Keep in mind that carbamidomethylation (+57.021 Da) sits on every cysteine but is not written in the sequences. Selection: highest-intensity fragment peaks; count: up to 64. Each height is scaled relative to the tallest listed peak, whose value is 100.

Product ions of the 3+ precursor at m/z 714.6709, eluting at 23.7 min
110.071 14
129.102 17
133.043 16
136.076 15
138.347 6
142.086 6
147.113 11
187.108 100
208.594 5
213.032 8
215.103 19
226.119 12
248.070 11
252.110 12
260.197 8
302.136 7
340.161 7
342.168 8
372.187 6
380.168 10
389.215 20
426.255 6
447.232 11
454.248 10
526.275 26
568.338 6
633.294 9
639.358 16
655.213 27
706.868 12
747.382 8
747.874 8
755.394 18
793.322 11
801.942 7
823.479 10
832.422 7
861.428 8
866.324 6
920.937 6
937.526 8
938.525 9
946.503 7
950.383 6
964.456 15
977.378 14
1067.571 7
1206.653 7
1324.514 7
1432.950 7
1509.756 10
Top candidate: DVSCGNPPQVENAIIHNQK plus a sodium ion in place of a proton (+21.982 Da), site not determined
Estimated probability: 90%
Measured neutral mass: 2140.991 Da
Peaks accounted for:
147.113 y1+
389.215 y3+
526.275 y4+
639.358 y5+
823.479 y7+
937.526 y8+
706.868 y12++
755.394 y13++
920.937 y16++
964.456 y17++
215.103 b2+
302.136 b3+
129.102 y1-H2O+
372.187 y3-NH3+
187.108 a2+
226.119 internal PQ
248.070 internal SC
252.110 internal HN
380.168 internal HNQ
110.071 imm(H)
133.043 imm(C(cam))
938.525 y8+ M+1

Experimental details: Peptides were generated by digestion with trypsin. Measured on Q Exactive.